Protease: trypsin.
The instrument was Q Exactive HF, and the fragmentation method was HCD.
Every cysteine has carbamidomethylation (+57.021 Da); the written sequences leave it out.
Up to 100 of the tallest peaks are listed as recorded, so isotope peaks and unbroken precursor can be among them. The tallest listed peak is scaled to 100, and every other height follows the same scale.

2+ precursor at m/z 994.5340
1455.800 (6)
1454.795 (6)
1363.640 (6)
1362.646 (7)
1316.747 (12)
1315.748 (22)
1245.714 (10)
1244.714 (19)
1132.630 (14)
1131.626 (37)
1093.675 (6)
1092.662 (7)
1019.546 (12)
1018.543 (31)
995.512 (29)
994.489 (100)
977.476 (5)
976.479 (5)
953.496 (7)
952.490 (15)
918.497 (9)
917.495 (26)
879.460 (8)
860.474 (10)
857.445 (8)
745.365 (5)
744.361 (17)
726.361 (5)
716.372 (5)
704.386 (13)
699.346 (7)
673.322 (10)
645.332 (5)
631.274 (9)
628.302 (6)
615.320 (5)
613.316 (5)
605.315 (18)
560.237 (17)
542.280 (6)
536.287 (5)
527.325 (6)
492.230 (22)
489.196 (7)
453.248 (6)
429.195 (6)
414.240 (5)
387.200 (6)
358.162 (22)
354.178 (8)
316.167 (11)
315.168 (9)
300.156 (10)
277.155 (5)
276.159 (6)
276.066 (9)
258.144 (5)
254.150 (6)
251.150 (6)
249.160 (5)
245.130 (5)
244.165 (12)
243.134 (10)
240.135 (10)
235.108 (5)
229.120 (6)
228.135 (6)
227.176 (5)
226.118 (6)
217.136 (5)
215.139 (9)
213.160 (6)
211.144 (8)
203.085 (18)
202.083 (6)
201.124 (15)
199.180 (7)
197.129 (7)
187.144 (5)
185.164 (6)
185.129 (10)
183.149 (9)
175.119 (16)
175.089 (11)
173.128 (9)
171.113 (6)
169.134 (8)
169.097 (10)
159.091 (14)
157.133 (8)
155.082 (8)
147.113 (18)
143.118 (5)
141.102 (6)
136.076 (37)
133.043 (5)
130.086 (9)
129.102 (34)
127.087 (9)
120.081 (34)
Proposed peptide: AMLEDIALVTGGIVISEEK [40%] / AMLEDIAVLTGGIVISEEK [35%]
Peak labels (best match): 129.102 y1-H2O | 130.086 y1-NH3 | 147.113 y1 | 175.089 a2 | 203.085 b2 | 228.135 GGI internal | 258.144 y2-H2O | 276.159 y2 | 300.156 DIA internal | 315.168 VTGG internal | 316.167 b3 | 358.162 LED internal | 429.195 EDIA internal | 492.230 y4 | 560.237 b5 | 605.315 y5 | 645.332 a6 | 673.322 b6 | 704.386 y6 | 744.361 b7 | 745.365 b7 M+1 | 857.445 b8 | 1131.626 y11 | 1132.630 y11 M+1 | 1244.714 y12 | 1245.714 y12 M+1 | 1315.748 y13 | 1316.747 y13 M+1